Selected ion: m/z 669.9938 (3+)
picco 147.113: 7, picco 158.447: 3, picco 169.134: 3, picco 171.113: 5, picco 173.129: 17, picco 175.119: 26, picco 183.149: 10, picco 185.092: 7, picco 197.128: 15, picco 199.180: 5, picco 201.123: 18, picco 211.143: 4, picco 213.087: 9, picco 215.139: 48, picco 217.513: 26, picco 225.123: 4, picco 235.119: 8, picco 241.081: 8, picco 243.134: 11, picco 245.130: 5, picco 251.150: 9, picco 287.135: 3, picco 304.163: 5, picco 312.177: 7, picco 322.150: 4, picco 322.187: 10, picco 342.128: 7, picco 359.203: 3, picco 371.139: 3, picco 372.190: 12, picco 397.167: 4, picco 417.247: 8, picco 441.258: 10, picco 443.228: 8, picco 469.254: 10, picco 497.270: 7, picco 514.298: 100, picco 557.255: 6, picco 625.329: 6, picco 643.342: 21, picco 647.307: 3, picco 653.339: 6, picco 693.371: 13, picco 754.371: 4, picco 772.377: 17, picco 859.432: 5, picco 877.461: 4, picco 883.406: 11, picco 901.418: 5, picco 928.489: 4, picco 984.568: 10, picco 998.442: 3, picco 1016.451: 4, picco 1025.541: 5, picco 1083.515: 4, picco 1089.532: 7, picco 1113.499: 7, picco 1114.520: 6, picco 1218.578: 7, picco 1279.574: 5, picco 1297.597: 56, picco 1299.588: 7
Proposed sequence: ELFALHPSPDEEEPIER
Certainty: 0.99
Mods: none
Formula: C89H134N22O31
Error: +0.5 ppm
Backbone bonds with an ion: 11 of 16
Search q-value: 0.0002
From protein: Dedicator of cytokinesis protein 7 (DOCK7, Q96N67)
Residues: 234-250
Measured neutral mass: 2006.960 Da
Order not shown by the fragments: E1-L2, F3-H6, P7-S8
Fragment annotation: 514.298 (y4), 1297.597 (y11), 215.139 (a2), 175.119 (y1), 643.342 (y5), 772.377 (y6), 693.371 (b6-H2O), 372.190 (b3-H2O), 243.134 (b2), 883.406 (y15²⁺), 322.187 (int. ALH), 183.149 (int. PI-CO), 469.254 (int. FALH), 251.150 (int. LH), 213.087 (int. PD), 443.228 (b4-H2O), 417.247 (y3), 235.119 (int. HP), 342.128 (int. PDE), 1089.532 (b10-H2O), 1218.578 (b11-H2O), 1113.499 (y9), 497.270 (y4-NH3), 185.092 (int. PS), 557.255 (y9²⁺), 625.329 (y5-H2O), 304.163 (y2), 901.418 (y7), 1279.574 (y11-H2O), 211.143 (int. PI), 1016.451 (y8), 225.123 (b2-H2O), 754.371 (y6-H2O), 877.461 (b8-H2O), 322.150 (int. HPS), 998.442 (y8-H2O), 287.135 (y2-NH3)

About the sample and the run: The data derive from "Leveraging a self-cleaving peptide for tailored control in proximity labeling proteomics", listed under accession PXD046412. Derived from Homo sapiens. Digestion protease: trypsin. Data acquired on Q Exactive HF. Processing: isotope clusters collapsed and converted to charge 1; other peaks left as measured.